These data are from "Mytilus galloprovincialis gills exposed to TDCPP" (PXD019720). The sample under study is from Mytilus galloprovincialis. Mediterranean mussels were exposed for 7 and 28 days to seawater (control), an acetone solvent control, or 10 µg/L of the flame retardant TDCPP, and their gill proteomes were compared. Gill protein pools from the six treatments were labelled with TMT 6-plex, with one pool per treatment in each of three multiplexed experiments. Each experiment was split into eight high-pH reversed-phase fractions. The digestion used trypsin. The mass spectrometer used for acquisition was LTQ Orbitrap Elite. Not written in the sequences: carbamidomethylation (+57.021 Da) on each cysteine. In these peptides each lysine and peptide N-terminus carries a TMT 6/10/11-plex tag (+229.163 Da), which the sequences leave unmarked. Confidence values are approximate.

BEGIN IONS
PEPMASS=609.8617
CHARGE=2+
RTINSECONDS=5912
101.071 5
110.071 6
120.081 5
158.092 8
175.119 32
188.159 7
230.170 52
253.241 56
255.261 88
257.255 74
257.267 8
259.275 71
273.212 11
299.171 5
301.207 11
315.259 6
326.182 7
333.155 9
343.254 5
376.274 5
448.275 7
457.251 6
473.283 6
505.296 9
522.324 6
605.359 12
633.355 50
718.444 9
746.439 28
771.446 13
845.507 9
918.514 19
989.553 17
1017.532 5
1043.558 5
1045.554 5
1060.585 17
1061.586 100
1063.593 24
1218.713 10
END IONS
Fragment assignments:
ion	m/z
y1	175.119
y4	473.283
y7	771.446
y8	918.514
b1	301.207
b2	448.275
b3	505.296
b4	633.355
b5	746.439
b6	845.507
y1-17	158.092
a1	273.212
a4	605.359
a5	718.444
p	1218.713
int GQI	299.171
int FGQ	333.155
imm. Q	101.071
imm. F	120.081
cleaved tag	230.170
Peptide call: AFGQIVQAR
Confidence in the match: 99%
Lower-ranked matches: none found
Modified residues: only the fixed ones
Chemical formula: C52[13C]4H92N15[15N]O14
Precursor neutral mass: 1217.709 Da
Order not fixed by the main ion series: Q7-A8